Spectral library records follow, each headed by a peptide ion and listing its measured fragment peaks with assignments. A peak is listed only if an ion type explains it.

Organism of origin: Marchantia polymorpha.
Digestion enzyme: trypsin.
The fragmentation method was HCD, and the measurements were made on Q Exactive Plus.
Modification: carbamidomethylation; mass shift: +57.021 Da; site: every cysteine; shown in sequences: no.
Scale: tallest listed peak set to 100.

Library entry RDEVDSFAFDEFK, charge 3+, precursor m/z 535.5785
1. MZ=102.055|INT=3 [immonium E]
2. MZ=120.081|INT=100 [immonium F]
3. MZ=129.102|INT=10 [y1-H2O]
4. MZ=130.086|INT=6 [y1-NH3]
5. MZ=147.112|INT=13 [y1]
6. MZ=191.117|INT=7 [int FA-CO]
7. MZ=207.112|INT=5 [int SF-CO]
8. MZ=219.112|INT=4 [int FA]
9. MZ=235.107|INT=4 [int SF]
10. MZ=245.075|INT=4 [int DE]
11. MZ=263.102|INT=5 [int FD]
12. MZ=272.135|INT=3 [b2]
13. MZ=276.170|INT=2 [y2-H2O]
14. MZ=294.180|INT=14 [y2]
15. MZ=334.139|INT=3 [int AFD]
16. MZ=342.651|INT=2 [b6-H2O 2+]
17. MZ=343.162|INT=2 [y5 2+]
18. MZ=392.144|INT=7 [int FDE]
19. MZ=401.176|INT=10 [b3]
20. MZ=405.212|INT=5 [y3-H2O]
21. MZ=423.224|INT=4 [y3]
22. MZ=463.180|INT=3 [int AFDE]
23. MZ=500.245|INT=11 [b4]
24. MZ=538.249|INT=12 [y4]
25. MZ=615.271|INT=24 [b5]
26. MZ=674.305|INT=3 [a6]
27. MZ=684.293|INT=15 [b6-H2O]
28. MZ=685.314|INT=24 [y5]
29. MZ=702.303|INT=27 [b6]
30. MZ=756.350|INT=23 [y6]
31. MZ=821.377|INT=6 [a7]
32. MZ=831.356|INT=2 [b7-H2O]
33. MZ=849.372|INT=9 [b7]
34. MZ=903.422|INT=3 [y7]
35. MZ=920.410|INT=5 [b8]
Confidence: secure

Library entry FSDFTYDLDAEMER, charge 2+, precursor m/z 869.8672
1. MZ=120.081|INT=87 [immonium F]
2. MZ=136.075|INT=6 [immonium Y]
3. MZ=175.118|INT=19 [y1]
4. MZ=207.112|INT=20 [a2]
5. MZ=217.097|INT=7 [b2-H2O]
6. MZ=221.128|INT=5 [int FT-CO]
7. MZ=231.112|INT=7 [int FT-H2O]
8. MZ=235.107|INT=29 [b2]
9. MZ=249.122|INT=11 [int FT]
10. MZ=263.101|INT=7 [int DF]
11. MZ=287.134|INT=3 [y2-NH3]
12. MZ=304.161|INT=4 [y2]
13. MZ=332.123|INT=28 [b3-H2O]
14. MZ=346.139|INT=10 [int DFT-H2O]
15. MZ=350.133|INT=56 [b3]
16. MZ=364.150|INT=6 [int DFT]
17. MZ=380.142|INT=4 [int TYD]
18. MZ=435.200|INT=13 [y3]
19. MZ=451.182|INT=7 [int SDFT]
20. MZ=469.206|INT=20 [a4]
21. MZ=497.201|INT=5 [b4]
22. MZ=564.241|INT=8 [y4]
23. MZ=580.237|INT=8 [b5-H2O]
24. MZ=598.250|INT=7 [b5]
25. MZ=635.279|INT=42 [y5]
26. MZ=743.301|INT=3 [b6-H2O]
27. MZ=750.305|INT=37 [y6]
28. MZ=787.321|INT=3 [y13-H2O 2+]
29. MZ=863.389|INT=47 [y7]
30. MZ=978.416|INT=77 [y8]
31. MZ=1141.479|INT=100 [y9]
32. MZ=1242.525|INT=82 [y10]
33. MZ=1389.594|INT=21 [y11]
34. MZ=1504.625|INT=19 [y12]
Confidence: secure

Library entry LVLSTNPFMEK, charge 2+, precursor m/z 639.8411
1. MZ=104.053|INT=8 [immonium M]
2. MZ=120.081|INT=10 [immonium F]
3. MZ=129.102|INT=6 [y1-H2O]
4. MZ=130.086|INT=4 [y1-NH3]
5. MZ=147.112|INT=16 [y1]
6. MZ=173.128|INT=3 [int LS-CO]
7. MZ=185.164|INT=100 [a2]
8. MZ=201.123|INT=8 [int LS]
9. MZ=213.159|INT=64 [b2]
10. MZ=245.130|INT=9 [int PF]
11. MZ=276.154|INT=4 [y2]
12. MZ=326.244|INT=5 [b3]
13. MZ=407.195|INT=5 [y3]
14. MZ=505.209|INT=5 [int PFME]
15. MZ=651.316|INT=32 [y5]
16. MZ=765.357|INT=8 [y6]
17. MZ=866.407|INT=15 [y7]
18. MZ=935.424|INT=3 [y8-H2O]
19. MZ=953.435|INT=45 [y8]
20. MZ=1048.510|INT=4 [y9-H2O]
21. MZ=1066.520|INT=63 [y9]
Confidence: secure